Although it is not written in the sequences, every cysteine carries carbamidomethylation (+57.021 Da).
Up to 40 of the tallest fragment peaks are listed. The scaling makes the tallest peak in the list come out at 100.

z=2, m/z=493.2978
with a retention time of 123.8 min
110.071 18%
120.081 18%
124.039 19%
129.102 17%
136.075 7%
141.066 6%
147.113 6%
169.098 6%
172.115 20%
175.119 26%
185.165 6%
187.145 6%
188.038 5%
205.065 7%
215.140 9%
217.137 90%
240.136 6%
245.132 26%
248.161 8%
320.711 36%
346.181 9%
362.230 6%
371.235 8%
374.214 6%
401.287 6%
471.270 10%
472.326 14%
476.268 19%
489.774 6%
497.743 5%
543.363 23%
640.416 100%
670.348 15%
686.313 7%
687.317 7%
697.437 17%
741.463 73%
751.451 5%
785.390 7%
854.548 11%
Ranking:
  MITPAALLR (prob. 0.99)
Modified residues: none
Molecular formula: C44H80N12O11S
Theoretical neutral mass: 984.5790 Da
Intensity explained: 65%
Backbone bonds with an ion: 7 of 8
Protein's organism: Mycobacterium tuberculosis
Precursor neutral mass: 984.581 Da
Order taken from the database: none
Fragment annotation:
175.119 → y1
401.287 → y3
472.326 → y4
543.363 → y5
640.416 → y6
320.711 → y6 2+
741.463 → y7
371.235 → y7 2+
854.548 → y8
245.132 → b2
346.181 → b3
362.230 → y7-H2O 2+
217.137 → a2
169.098 → int PA
187.145 → int IT-CO
215.140 → int IT
240.136 → int PAA

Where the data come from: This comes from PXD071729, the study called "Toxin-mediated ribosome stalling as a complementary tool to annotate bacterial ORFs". Sample from Mycobacterium tuberculosis H37Rv. The proteins had been digested by trypsin. Instrument = Orbitrap Eclipse.